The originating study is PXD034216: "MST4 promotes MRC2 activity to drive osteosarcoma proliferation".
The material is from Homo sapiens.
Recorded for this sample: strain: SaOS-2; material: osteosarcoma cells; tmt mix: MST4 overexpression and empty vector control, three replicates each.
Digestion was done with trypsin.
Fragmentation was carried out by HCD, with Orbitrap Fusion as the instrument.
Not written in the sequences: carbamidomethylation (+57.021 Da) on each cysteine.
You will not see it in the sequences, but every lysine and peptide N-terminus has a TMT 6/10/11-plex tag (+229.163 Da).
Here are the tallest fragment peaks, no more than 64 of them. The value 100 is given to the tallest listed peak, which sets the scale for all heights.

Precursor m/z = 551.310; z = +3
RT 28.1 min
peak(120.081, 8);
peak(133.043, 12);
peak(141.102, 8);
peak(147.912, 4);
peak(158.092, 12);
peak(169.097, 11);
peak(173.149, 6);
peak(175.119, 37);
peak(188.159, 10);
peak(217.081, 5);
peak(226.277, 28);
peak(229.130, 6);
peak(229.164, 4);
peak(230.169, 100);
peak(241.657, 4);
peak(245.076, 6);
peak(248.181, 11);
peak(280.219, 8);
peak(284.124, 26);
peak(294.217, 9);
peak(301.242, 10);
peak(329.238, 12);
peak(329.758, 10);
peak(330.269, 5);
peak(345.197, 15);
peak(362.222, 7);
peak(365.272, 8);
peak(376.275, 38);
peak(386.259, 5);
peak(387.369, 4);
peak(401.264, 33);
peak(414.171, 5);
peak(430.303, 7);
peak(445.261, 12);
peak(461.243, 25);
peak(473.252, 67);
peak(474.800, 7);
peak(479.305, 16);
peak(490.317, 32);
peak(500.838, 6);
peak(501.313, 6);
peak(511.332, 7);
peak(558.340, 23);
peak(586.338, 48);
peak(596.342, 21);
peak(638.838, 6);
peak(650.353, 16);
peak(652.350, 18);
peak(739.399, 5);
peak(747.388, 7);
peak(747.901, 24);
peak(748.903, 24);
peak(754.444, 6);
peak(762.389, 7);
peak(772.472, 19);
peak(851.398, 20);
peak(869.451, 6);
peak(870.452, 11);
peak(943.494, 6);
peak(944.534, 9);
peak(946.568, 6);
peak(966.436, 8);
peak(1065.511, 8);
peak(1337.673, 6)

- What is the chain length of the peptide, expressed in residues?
  The peptide has 10 residues.

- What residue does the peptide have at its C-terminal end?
  Arginine [R].

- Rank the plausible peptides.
  KVDFQDTNAR
Confidence in the match: 0.99

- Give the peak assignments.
    120.081 immonium F
  158.092 y1-NH3
  175.119 y1
  229.130 y2-NH3
  230.169 cleaved tag
  294.217 b1++
  401.264 b3++
  461.243 y4
  474.800 b4++
  596.342 b6++
  739.399 b9++
  851.398 y7
  966.436 y8

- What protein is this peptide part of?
  UV-stimulated scaffold protein A (UVSSA, Q2YD98), residues 143 to 152.